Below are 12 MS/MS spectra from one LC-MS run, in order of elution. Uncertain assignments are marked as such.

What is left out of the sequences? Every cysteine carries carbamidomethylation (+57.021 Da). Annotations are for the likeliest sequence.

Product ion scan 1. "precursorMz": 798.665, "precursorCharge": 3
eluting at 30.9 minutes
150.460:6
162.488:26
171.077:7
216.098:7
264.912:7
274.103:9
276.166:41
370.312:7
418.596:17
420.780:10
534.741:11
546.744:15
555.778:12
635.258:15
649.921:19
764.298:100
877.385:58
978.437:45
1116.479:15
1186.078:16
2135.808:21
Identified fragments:
m/z 276.166: y2
m/z 635.258: y5
m/z 764.298: y6
m/z 877.385: y7
m/z 978.437: y8
m/z 274.103: b3
m/z 216.098: internal TN
Possible peptides: {"TDGVKESSES[Phospho]TNTTIEDEDTR": 0.25, "TDGVKESS[Phospho]ESTNTTIEDEDTR": 0.25, "TDGVKES[Phospho]SESTNTTIEDEDTR": 0.25, "TDGVKESSEST[Phospho]NTTIEDEDTR": 0.15, "something else": 0.10}
Protein match: calcium/calmodulin-dependent protein kinase (LOC113063851, A0A6P6LZU8)

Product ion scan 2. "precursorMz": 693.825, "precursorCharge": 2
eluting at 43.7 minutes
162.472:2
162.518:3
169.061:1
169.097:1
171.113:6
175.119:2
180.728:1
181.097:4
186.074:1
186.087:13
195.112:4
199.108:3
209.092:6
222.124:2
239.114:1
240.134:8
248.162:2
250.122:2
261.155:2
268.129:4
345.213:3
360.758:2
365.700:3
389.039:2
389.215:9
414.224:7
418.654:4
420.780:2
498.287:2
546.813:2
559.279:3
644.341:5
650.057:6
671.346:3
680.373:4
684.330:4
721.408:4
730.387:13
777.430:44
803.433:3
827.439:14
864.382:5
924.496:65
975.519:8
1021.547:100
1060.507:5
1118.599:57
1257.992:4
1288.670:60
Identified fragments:
m/z 175.119: y1
m/z 730.387: y6
m/z 365.700: y6²⁺
m/z 827.439: y7
m/z 414.224: y7²⁺
m/z 924.496: y8
m/z 1021.547: y9
m/z 1118.599: y10
m/z 268.129: b3-H3PO4
m/z 171.113: internal PT-CO
m/z 181.097: internal PT-H2O
m/z 195.112: internal PP
m/z 199.108: internal PT
Possible peptides: {"ST[Phospho]PPPPPPPTYR": 0.50, "S[Phospho]TPPPPPPPTYR": 0.50}

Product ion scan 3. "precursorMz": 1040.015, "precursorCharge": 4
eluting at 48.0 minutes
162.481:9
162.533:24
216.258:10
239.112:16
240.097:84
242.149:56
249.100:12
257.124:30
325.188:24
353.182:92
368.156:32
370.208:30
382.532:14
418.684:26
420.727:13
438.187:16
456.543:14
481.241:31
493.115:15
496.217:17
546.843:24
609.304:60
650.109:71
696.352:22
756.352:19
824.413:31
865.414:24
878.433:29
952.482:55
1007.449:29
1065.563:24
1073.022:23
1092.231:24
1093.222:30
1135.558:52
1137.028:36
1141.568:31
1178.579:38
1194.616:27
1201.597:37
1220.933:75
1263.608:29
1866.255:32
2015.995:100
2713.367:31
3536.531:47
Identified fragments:
m/z 696.352: y5
m/z 824.413: y6
m/z 952.482: y7
m/z 1065.563: y8
m/z 1201.597: y19²⁺
m/z 240.097: b2
m/z 353.182: b3
m/z 481.241: b4
m/z 609.304: b5
m/z 865.414: b7
m/z 878.433: b14²⁺
m/z 2015.995: y16-NH3
m/z 325.188: a3
m/z 370.208: internal QIQ
Possible peptides: {"[Gln->pyro-Glu]-QQIQQQQQLQHQQQIQQQQAQQQQQIQQQQQHR": 0.90}
Protein match: Delphilin (grid2ipa, A0A6P6KII4)

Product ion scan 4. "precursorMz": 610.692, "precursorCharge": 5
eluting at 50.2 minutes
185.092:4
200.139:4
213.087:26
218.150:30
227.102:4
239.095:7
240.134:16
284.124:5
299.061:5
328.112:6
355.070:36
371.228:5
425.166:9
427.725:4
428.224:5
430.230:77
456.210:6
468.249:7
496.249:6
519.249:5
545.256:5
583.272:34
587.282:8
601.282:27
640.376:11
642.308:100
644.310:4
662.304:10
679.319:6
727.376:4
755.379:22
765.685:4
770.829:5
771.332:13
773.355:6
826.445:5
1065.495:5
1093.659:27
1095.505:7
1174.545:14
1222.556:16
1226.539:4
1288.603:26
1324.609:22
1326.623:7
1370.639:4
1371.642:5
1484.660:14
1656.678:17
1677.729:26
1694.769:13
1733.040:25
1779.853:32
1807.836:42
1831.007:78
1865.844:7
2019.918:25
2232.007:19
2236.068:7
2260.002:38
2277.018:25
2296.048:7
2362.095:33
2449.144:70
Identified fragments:
m/z 218.150: y2
m/z 430.230: y4
m/z 545.256: y5
m/z 642.308: y6
m/z 1865.844: y16
m/z 2449.144: y21
m/z 371.228: b3
m/z 601.282: b5
m/z 765.685: b19³⁺
m/z 200.139: y2-H2O
m/z 240.134: b2-H2O
m/z 468.249: b4-H2O
m/z 583.272: b5-H2O
m/z 2277.018: b19-H2O
m/z 284.124: internal PDA
m/z 328.112: internal DDP
m/z 425.166: internal PDPD
m/z 456.210: internal PDDK
m/z 771.332: internal PEDWDK
Possible peptides: {"EKIDDPDDKKPEDWDKPENIPDPDAK": 0.90}
Protein match: Calreticulin (calr, A0A6P6PW78)

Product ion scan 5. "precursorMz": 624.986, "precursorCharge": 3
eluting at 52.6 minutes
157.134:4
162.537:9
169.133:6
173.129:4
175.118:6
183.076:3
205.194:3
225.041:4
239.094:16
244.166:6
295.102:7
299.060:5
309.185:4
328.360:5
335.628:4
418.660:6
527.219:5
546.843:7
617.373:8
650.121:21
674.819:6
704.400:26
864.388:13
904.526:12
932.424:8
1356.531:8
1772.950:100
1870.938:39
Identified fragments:
m/z 175.118: y1
m/z 617.373: y5
m/z 309.185: y5²⁺
m/z 704.400: y6
m/z 904.526: y8
m/z 335.628: b6²⁺
Possible peptides: {"S[Phospho]KSDATVSISLSSNLKR": 0.30, "SKS[Phospho]DATVSISLSSNLKR": 0.25, "SKSDATVS[Phospho]ISLSSNLKR": 0.15, "SKSDAT[Phospho]VSISLSSNLKR": 0.15}

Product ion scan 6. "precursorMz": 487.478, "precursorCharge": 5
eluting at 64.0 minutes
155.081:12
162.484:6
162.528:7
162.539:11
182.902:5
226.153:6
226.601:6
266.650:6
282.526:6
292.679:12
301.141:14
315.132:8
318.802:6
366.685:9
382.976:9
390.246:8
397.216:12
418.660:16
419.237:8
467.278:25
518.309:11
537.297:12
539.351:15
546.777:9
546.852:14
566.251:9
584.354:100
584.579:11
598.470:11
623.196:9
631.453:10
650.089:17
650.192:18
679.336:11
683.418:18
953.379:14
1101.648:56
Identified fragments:
m/z 390.246: y3
m/z 584.354: y5
m/z 292.679: y5²⁺
m/z 683.418: y6
m/z 467.278: y8²⁺
m/z 1101.648: y10
m/z 397.216: b7²⁺
m/z 419.237: internal LPAH
m/z 518.309: internal PAHLV
Possible peptides: {"VKLEGHELPSELPAHLVPPSKR": 0.90}

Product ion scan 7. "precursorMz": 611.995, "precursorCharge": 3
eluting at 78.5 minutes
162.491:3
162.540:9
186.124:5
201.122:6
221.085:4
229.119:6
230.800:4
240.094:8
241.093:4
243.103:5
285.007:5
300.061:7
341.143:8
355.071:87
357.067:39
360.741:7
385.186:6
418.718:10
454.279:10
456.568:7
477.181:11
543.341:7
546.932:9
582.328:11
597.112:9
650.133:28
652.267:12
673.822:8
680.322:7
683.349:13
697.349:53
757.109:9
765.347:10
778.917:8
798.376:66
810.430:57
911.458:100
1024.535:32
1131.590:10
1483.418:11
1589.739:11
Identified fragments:
m/z 454.279: y4
m/z 683.349: y6
m/z 798.376: y7
m/z 911.458: y8
m/z 1024.535: y9
m/z 229.119: b2
m/z 697.349: b6
m/z 810.430: b7
m/z 680.322: b6-NH3
m/z 201.122: a2
Possible peptides: {"DLKPENILLDNDGHIK": 0.90}

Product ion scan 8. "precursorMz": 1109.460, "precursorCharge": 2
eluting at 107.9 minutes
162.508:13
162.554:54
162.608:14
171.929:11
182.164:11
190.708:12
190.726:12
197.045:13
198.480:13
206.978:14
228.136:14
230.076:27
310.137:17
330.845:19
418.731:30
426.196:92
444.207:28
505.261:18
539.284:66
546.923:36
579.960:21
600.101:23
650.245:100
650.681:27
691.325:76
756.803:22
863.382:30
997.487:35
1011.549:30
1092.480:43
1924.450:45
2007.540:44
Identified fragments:
m/z 505.261: y4
m/z 691.325: y6
m/z 1092.480: y10
m/z 230.076: b2
m/z 444.207: b4
m/z 426.196: b4-H2O
m/z 539.284: b5-H2O
Possible peptides: {"DNLTLWT[Phospho]SDTQGDGEEQTK": 0.55, "DNLTLWTS[Phospho]DTQGDGEEQTK": 0.30, "something else": 0.15}
Protein match: 14-3-3 protein epsilon (LOC113051723, A0A6P6KGR2)

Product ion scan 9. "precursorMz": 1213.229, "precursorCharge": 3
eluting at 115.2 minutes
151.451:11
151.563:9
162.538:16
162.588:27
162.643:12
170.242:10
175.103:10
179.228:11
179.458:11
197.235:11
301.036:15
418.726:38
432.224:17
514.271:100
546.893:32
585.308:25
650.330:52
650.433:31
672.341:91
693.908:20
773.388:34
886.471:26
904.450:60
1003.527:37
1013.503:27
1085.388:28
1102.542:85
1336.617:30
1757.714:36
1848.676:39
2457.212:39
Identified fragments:
m/z 514.271: y5
m/z 585.308: y6
m/z 672.341: y7
m/z 773.388: y8
m/z 886.471: y9
m/z 1102.542: y11
m/z 1003.527: b9
Possible peptides: {"STPTRPYISITAQS[Phospho]STESAQDAYSELTSAGPANR": 0.10, "STPTRPYISITAQSS[Phospho]TESAQDAYSELTSAGPANR": 0.10, "STPTRPYISITAQSSTES[Phospho]AQDAYSELTSAGPANR": 0.10, "STPTRPYISIT[Phospho]AQSSTESAQDAYSELTSAGPANR": 0.05, "something else": 0.65}

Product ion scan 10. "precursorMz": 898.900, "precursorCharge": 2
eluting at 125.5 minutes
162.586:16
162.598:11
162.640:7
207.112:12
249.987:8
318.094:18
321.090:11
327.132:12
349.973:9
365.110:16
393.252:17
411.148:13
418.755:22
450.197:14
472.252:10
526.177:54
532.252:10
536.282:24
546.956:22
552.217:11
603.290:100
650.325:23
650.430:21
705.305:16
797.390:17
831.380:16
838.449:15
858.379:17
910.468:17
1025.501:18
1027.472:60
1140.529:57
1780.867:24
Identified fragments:
m/z 536.282: y4
m/z 797.390: y6
m/z 910.468: y7
m/z 1025.501: y8
m/z 1140.529: y9
m/z 411.148: b4-H2O
m/z 526.177: b5-H2O
m/z 318.094: internal SDD
Possible peptides: {"EPSDDLDDLNFFNQK": 0.90}
Protein match: Eukaryotic translation initiation factor 2 subunit 2 (LOC113070684, A0A6P6MT64)

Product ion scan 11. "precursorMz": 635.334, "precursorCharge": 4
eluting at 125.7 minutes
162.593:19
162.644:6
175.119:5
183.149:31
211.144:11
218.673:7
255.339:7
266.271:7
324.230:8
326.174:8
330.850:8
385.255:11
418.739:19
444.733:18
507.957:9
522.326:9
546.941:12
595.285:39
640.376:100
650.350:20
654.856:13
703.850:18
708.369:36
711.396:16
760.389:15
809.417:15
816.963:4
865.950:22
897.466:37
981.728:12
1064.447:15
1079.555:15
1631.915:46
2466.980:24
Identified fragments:
m/z 175.119: y1
m/z 385.255: y3
m/z 640.376: y6
m/z 897.466: y8
m/z 1064.447: y9
m/z 703.850: y12²⁺
m/z 760.389: y13²⁺
m/z 595.285: b6
m/z 708.369: b7
m/z 809.417: b8
m/z 1079.555: y10-H3PO4
m/z 654.856: y12-H3PO4²⁺
m/z 711.396: y13-H3PO4²⁺
m/z 1631.915: y15-H3PO4
m/z 444.733: b9-H2O²⁺
m/z 183.149: internal PL-CO
m/z 211.144: internal PL
m/z 324.230: internal PLL
Possible peptides: {"TGHADLLTPLLTKLS[Phospho]PCPASPLR": 0.98}
Protein match: WD repeat-containing protein 47b (wdr47b, A0A6P6J1D3)

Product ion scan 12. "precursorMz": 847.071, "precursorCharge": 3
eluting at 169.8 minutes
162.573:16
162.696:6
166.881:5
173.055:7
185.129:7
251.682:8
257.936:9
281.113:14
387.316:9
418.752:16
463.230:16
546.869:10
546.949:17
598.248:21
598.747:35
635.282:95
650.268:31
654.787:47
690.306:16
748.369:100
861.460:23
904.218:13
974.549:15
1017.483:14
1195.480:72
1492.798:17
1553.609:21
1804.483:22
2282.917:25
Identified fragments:
m/z 463.230: y4
m/z 635.282: y6
m/z 748.369: y7
m/z 861.460: y8
m/z 974.549: y9
m/z 1195.480: b11
m/z 173.055: internal GD
m/z 185.129: internal AL
Possible peptides: {"VLNTGS[Phospho]DVEEALADALLLGDMQGK": 0.55, "VLNT[Phospho]GSDVEEALADALLLGDMQGK": 0.35}
Protein match: CLIP-associating protein 2 isoform X1 (clasp2, A0A6P6RGA5)

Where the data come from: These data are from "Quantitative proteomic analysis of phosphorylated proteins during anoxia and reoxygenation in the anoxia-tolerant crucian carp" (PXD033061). Material from Carassius carassius was analysed. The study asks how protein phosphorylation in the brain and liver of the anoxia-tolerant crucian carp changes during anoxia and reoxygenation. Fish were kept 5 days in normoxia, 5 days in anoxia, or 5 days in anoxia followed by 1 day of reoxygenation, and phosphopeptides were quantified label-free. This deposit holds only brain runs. Sample conditions: material: brain; extract: phosphopeptides (TiO2 enrichment). The proteins were cleaved with trypsin. Instrument | Q Exactive.